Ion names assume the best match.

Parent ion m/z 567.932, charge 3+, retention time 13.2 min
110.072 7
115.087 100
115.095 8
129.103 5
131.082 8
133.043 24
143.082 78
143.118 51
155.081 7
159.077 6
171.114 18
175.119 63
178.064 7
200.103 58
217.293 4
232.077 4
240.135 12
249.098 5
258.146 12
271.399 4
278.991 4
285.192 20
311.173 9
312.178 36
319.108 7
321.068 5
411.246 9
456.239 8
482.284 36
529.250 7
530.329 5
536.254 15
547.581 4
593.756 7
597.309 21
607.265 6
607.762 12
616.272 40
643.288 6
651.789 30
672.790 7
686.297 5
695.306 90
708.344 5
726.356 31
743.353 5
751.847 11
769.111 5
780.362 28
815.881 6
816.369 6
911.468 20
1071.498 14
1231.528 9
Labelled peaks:
- 175.12: y1+ +R
- 312.18: y2+ +H
- 411.25: y3+ +V
- 482.28: y4+ +A
- 597.31: y5+ +D
- 726.36: y6+ +E
- 911.47: y7+ +K(+57.02)
- 456.24: y7++
- 1071.50: y8+ +C(+57.02)
- 536.25: y8++
- 1231.53: y9+ +C(+57.02)
- 616.27: y9++
- 651.79: y10++ +A
- 695.31: y11++ +S
- 751.85: y12++ +L
- 780.36: y13++ +G
- 815.88: y14++ +A
- 143.08: b2+ +AA
- 200.10: b3+ +G
- 708.34: y6-H2O+
- 607.27: y9-H2O++
- 607.76: y9-NH3++
- 686.30: y11-H2O++
- 115.09: a2+
- 131.08: int SA-CO
- 143.12: int GL-CO
- 159.08: int SA
- 171.11: int GL
- 232.08: int AC(+57.02)
- 240.14: int GLS-H2O
- 258.15: int GLS
- 319.11: int SAC(+57.02)
- 321.07: int C(+57.02)C(+57.02)
- 110.07: imm(H)
- 133.04: imm(C(cam))
Possible peptides:
1) AAGLSAC(+57.02)C(+57.02)K(+57.02)EDAVHR	strong
Formula: C67H112N24O24S2
Calculated mass: 1700.7723 Da
Share of listed intensity explained: 88%
Bonds covered: 14 of 14
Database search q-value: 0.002
Observed mass: 1700.774 Da

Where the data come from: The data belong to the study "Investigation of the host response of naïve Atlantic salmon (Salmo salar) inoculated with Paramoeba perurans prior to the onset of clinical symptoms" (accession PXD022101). Species of origin: Salmo salar. Serum diluted in Tris/SDS buffer, reduced with DTT, FASP clean-up, iodoacetamide alkylation, trypsin digestion, C18 StageTip desalting; 60 min C18 nanoLC gradient, Q Exactive data-dependent top-12 HCD, label-free. Sample details: material: blood serum. Digested with trypsin. These are HCD spectra acquired on Q Exactive.